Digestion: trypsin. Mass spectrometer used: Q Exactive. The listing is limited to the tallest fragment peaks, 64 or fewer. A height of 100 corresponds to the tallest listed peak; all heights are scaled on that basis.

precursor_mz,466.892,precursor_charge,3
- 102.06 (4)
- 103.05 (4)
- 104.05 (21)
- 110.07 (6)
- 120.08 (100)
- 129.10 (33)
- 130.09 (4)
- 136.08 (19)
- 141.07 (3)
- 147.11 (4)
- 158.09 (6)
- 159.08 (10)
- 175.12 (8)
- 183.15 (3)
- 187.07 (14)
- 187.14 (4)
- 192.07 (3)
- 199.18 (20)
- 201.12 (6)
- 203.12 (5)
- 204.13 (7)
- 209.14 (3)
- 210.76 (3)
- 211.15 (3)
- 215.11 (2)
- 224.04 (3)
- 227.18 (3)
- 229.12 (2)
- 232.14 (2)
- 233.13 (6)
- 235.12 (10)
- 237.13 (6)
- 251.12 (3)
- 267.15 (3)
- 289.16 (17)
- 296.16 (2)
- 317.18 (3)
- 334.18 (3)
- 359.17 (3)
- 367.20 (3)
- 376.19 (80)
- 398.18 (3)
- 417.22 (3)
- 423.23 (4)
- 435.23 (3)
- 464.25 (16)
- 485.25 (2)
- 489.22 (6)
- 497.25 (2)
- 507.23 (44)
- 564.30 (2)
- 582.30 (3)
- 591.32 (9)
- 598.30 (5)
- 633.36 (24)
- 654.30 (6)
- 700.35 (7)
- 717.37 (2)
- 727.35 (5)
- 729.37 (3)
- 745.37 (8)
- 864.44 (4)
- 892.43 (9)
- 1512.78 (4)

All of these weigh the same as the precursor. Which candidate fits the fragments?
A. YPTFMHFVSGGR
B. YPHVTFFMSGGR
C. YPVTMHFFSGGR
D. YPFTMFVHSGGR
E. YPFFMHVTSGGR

B (YPHVTFFMSGGR).

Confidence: 0.99
Peak identities: {"y1+": 175.12, "y2+": 232.14, "y3+": 289.16, "y4+": 376.19, "y5+": 507.23, "y6+": 654.30, "b3+": 398.18, "b4+": 497.25, "b5+": 598.30, "b6+": 745.37, "b7+": 892.43, "y1-NH3+": 158.09, "y2-NH3+": 215.11, "y4-NH3+": 359.17, "y5-H2O+": 489.22, "b6-H2O+": 727.35, "a2+": 233.13, "a6+": 717.37, "a7+": 864.44, "int VT": 201.12, "int HV-CO": 209.14, "int PH": 235.12, "int HV": 237.13, "int PHVT": 435.23, "int HVTF": 485.25, "int PHVTF": 582.30, "int PHVTFF": 729.37, "immonium M": 104.05, "immonium H": 110.07, "immonium F": 120.08, "immonium Y": 136.08}